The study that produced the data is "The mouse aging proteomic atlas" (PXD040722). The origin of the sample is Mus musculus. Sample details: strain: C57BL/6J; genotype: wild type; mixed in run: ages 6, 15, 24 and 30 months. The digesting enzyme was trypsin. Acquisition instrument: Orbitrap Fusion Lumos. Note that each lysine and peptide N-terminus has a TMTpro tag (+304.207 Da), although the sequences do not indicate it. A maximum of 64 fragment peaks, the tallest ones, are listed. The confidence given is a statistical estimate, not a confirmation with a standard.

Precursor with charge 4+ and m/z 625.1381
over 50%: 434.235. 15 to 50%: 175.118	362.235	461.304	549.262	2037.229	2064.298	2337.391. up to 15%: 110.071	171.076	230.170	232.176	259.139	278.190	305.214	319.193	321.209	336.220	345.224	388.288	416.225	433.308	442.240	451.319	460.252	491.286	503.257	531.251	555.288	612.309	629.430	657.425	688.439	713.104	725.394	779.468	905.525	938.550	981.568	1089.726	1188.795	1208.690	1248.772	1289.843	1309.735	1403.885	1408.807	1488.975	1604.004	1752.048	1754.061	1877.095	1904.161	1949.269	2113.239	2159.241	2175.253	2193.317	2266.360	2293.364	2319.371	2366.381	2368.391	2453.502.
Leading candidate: GVPVKVTNIKDGTTR - 99%
Modifications: only the fixed ones | Monoisotopic mass: 2496.5209 Da | Precursor error: +0.9 ppm | Matched intensity: 57% | Cleavages seen: 11 of 14 | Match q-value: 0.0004 | Protein's organism: Mus musculus
Matched peaks: 175.12 = y1 +R, 434.24 = y4 +GTT, 549.26 = y5 +D, 981.57 = y6 +K, 491.29 = y6++, 1208.69 = y8 +NI, 1309.74 = y9 +T, 1408.81 = y10 +V, 2037.23 = y13 +PVK, 362.24 = b1 +G, 461.30 = b2 +V, 657.43 = b4 +PV, 1089.73 = b5 +K, 1188.80 = b6 +V, 1289.84 = b7 +T, 1403.89 = b8 +N, 1949.27 = b10 +IK, 2064.30 = b11 +D, 259.14 = y2-NH3, 416.23 = y4-H2O, 531.25 = y5-H2O, 433.31 = a2, 629.43 = a4, 305.21 = cleaved tag